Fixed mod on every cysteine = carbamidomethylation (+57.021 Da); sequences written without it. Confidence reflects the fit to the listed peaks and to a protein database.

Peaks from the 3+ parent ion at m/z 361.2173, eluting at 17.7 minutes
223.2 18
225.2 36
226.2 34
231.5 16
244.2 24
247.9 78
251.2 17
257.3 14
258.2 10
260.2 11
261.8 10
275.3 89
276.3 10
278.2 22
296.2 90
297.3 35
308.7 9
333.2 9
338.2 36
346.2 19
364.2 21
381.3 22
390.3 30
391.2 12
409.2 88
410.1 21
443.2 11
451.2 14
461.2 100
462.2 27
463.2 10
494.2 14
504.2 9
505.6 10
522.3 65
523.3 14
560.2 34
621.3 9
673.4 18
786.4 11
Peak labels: 275.3 (y2), 390.3 (y3), 461.2 (y4), 560.2 (y5), 673.4 (y6), 225.2 (y6(3+)), 786.4 (y7), 308.7 (y8(3+)), 296.2 (b3), 409.2 (b4), 522.3 (b5), 261.8 (b5(2+)), 621.3 (b6), 443.2 (y4-18), 278.2 (b3-18), 504.2 (b5-18), 410.1 (b4 13C), 523.3 (b5 13C)
Peptide call: ASHILVADKK - 99%
Modified residues: none
Calculated monoisotopic mass: 1080.6291 Da
Intensity explained: 59%
Bond coverage: 7 of 9
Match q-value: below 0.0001
Protein match: Foldase protein PrsA (prsA, P24327)
Location: 139-148
Organism: Bacillus subtilis
Residues the ladder does not order: A1-S2

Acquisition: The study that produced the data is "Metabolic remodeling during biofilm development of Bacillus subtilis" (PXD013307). The sample was prepared from Bacillus subtilis subsp. subtilis NCIB 3610 = ATCC 6051 = DSM 10. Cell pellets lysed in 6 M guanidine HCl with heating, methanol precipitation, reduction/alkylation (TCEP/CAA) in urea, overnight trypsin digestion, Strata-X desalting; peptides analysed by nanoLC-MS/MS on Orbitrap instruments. Conditions of this sample: strain: NCIB 3610; material: pellicle biofilm cells; time: 32 h. Cleavage enzyme: trypsin. Note that fragmentation was by HCD. Fragment m/z values are accurate only to about 0.5.